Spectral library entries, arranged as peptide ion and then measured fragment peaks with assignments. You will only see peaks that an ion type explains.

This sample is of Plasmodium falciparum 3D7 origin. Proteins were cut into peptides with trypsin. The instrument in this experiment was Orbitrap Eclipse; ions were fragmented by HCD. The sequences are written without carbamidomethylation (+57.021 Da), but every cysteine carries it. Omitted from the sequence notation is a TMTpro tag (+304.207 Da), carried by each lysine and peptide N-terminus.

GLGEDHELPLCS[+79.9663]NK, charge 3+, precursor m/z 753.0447
mass 110.071 rel_int 520 annotation immonium H / mass 183.149 rel_int 136 annotation int(LP-CO) / mass 211.144 rel_int 87 annotation int(LP) / mass 225.098 rel_int 54 annotation int(DH-CO) / mass 253.093 rel_int 30 annotation int(DH)
mass 267.109 rel_int 45 annotation int(HE) / mass 305.215 rel_int 113 annotation tag ion / mass 362.236 rel_int 49 annotation b1+ / mass 371.175 rel_int 39 annotation int(PLC) / mass 382.136 rel_int 47 annotation int(EDH)
mass 397.711 rel_int 30 annotation y4-H3PO4++ / mass 448.234 rel_int 50 annotation b6-H2O++ / mass 451.320 rel_int 148 annotation y1+ / mass 457.239 rel_int 619 annotation b6++ / mass 475.320 rel_int 73 annotation b2+
mass 502.780 rel_int 56 annotation y6-H3PO4++ / mass 512.755 rel_int 70 annotation b7-H2O++ / mass 521.760 rel_int 781 annotation b7++ / mass 532.342 rel_int 59 annotation b3+ / mass 551.768 rel_int 62 annotation y6++
mass 565.363 rel_int 135 annotation y2+ / mass 569.297 rel_int 30 annotation b8-H2O++ / mass 578.302 rel_int 183 annotation b8++ / mass 626.829 rel_int 50 annotation b9++ / mass 633.389 rel_int 29 annotation a4+
mass 634.385 rel_int 148 annotation y3-H3PO4+ / mass 661.384 rel_int 166 annotation b4+ / mass 732.361 rel_int 29 annotation y3+ / mass 776.411 rel_int 999 annotation b5+ / mass 794.415 rel_int 185 annotation y4-H3PO4+
mass 885.474 rel_int 47 annotation a6+ / mass 907.498 rel_int 44 annotation y5-H3PO4+ / mass 913.469 rel_int 130 annotation b6+ / mass 1004.551 rel_int 251 annotation y6-H3PO4+ / mass 1014.516 rel_int 85 annotation a7+
mass 1042.511 rel_int 198 annotation b7+ / mass 1102.527 rel_int 45 annotation y6+ / mass 1117.634 rel_int 34 annotation y7-H3PO4+ / mass 1127.600 rel_int 36 annotation a8+ / mass 1155.595 rel_int 98 annotation b8+
Est. probability: 99%

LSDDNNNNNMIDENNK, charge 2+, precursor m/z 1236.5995
mass 229.094 rel_int 121 annotation int(NN) / mass 305.215 rel_int 999 annotation tag ion / mass 390.304 rel_int 361 annotation a1+ / mass 418.299 rel_int 646 annotation b1+ / mass 451.320 rel_int 721 annotation y1+
mass 457.179 rel_int 82 annotation int(NNNN) / mass 505.332 rel_int 95 annotation b2+ / mass 548.336 rel_int 143 annotation y2-NH3+ / mass 565.364 rel_int 403 annotation y2+ / mass 620.359 rel_int 414 annotation b3+
mass 679.408 rel_int 113 annotation y3+ / mass 735.386 rel_int 470 annotation b4+ / mass 790.436 rel_int 151 annotation y4-H2O+ / mass 808.448 rel_int 260 annotation y4+ / mass 849.428 rel_int 199 annotation b5+
mass 923.475 rel_int 421 annotation y5+ / mass 935.473 rel_int 107 annotation a6+ / mass 963.470 rel_int 186 annotation b6+ / mass 1036.563 rel_int 138 annotation y6+ / mass 1077.514 rel_int 97 annotation b7+
mass 1191.553 rel_int 130 annotation b8+ / mass 1305.596 rel_int 298 annotation b9+ / mass 1436.641 rel_int 135 annotation b10+
Est. probability: 99%

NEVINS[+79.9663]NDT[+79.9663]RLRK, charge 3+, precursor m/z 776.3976
mass 305.214 rel_int 901 annotation tag ion / mass 419.258 rel_int 513 annotation b1+ / mass 438.807 rel_int 188 annotation y4++ / mass 451.320 rel_int 999 annotation y1+ / mass 480.326 rel_int 826 annotation y5-H3PO4++
mass 520.307 rel_int 282 annotation a2+ / mass 548.301 rel_int 949 annotation b2+ / mass 607.422 rel_int 161 annotation y2+ / mass 619.375 rel_int 190 annotation a3+ / mass 647.369 rel_int 687 annotation b3+
mass 720.506 rel_int 199 annotation y3+ / mass 743.738 rel_int 348 annotation precursor-H3PO4+++ / mass 760.454 rel_int 602 annotation b4+ / mass 841.458 rel_int 423 annotation y11-H3PO4++ / mass 874.497 rel_int 376 annotation b5+
mass 943.521 rel_int 219 annotation b6-H3PO4+ / mass 1172.589 rel_int 386 annotation b8-H3PO4+
Est. probability: 99%

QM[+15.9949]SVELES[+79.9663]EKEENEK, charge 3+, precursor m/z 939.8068
mass 305.215 rel_int 999 annotation tag ion / mass 405.279 rel_int 326 annotation a1+ / mass 433.274 rel_int 634 annotation b1+ / mass 451.321 rel_int 728 annotation y1+ / mass 516.311 rel_int 237 annotation b2-CH4SO+
mass 562.354 rel_int 110 annotation y2-H2O+ / mass 580.363 rel_int 259 annotation y2+ / mass 603.343 rel_int 243 annotation b3-CH4SO+ / mass 667.340 rel_int 145 annotation b3+ / mass 692.901 rel_int 95 annotation y6++
mass 694.408 rel_int 273 annotation y3+ / mass 702.412 rel_int 242 annotation b4-CH4SO+ / mass 766.412 rel_int 90 annotation b4+ / mass 791.934 rel_int 159 annotation y8-H3PO4++ / mass 823.449 rel_int 200 annotation y4+
mass 831.453 rel_int 435 annotation b5-CH4SO+ / mass 895.454 rel_int 196 annotation b5+ / mass 944.539 rel_int 215 annotation b6-CH4SO+ / mass 952.491 rel_int 213 annotation y5+ / mass 1073.583 rel_int 185 annotation b7-CH4SO+
Est. probability: 99%

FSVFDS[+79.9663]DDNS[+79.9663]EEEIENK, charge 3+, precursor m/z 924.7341
mass 120.081 rel_int 306 annotation immonium F / mass 230.077 rel_int 67 annotation int(DN) / mass 231.098 rel_int 47 annotation int(EE-CO) / mass 241.082 rel_int 84 annotation int(EE-H2O) / mass 259.093 rel_int 49 annotation int(EE)
mass 305.215 rel_int 505 annotation tag ion / mass 451.321 rel_int 999 annotation y1+ / mass 452.284 rel_int 249 annotation b1+ / mass 521.308 rel_int 69 annotation b2-H2O+ / mass 539.315 rel_int 263 annotation b2+
mass 565.364 rel_int 313 annotation y2+ / mass 620.374 rel_int 128 annotation b3-H2O+ / mass 638.385 rel_int 362 annotation b3+ / mass 676.397 rel_int 73 annotation y3-H2O+ / mass 694.406 rel_int 334 annotation y3+
mass 785.453 rel_int 294 annotation b4+ / mass 807.488 rel_int 114 annotation y4+ / mass 1084.535 rel_int 69 annotation b7-H3PO4+ / mass 1199.549 rel_int 77 annotation b8-H3PO4+ / mass 1313.601 rel_int 65 annotation b9-H3PO4+
Est. probability: 99%